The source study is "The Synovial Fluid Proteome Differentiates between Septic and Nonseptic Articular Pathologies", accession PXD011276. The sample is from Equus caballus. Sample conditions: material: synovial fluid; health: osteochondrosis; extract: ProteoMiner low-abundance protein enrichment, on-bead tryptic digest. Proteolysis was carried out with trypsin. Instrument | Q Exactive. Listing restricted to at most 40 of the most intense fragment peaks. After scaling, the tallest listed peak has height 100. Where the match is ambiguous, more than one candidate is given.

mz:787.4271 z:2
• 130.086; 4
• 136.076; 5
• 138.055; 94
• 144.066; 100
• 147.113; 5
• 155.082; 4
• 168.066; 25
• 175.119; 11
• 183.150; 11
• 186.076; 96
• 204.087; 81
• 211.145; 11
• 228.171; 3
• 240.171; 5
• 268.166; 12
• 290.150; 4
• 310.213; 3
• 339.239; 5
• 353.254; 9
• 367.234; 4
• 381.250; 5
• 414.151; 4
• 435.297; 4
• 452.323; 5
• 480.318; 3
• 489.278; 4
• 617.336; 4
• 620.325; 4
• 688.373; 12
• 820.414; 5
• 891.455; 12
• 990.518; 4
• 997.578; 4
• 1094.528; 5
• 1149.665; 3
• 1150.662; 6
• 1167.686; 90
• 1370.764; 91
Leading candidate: LGPLVAQAAT[Glycan:O-HexNAc2]AR (probable, 90%)
Modified residues: O-linked sugar of composition HexNAc2 on T10 | Formula: C67H116N18O25 | Precursor mass error: +2.4 ppm | Matched intensity: 90% | Cleavages seen: 7 of 11 | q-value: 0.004 | Organism: Equus caballus
Assignments:
oxonium HexNAc fragment 138.06
oxonium HexNAc fragment 144.07
int(GP) 155.08
oxonium HexNAc-2H2O 168.07
y1+ 175.12
int(PL-CO) 183.15
oxonium HexNAc-H2O 186.08
oxonium HexNAc 204.09
int(PL) 211.15
a3+ 240.17
b3+ 268.17
int(PLV) 310.21
a4+ 353.25
int(GPLV) 367.23
b4+ 381.25
a5+ 452.32
b5+ 480.32
y5+ 489.28
y6+ 617.34
y7+ 688.37
y10+ 997.58
Y0+ 1167.69
Y1+ 1370.76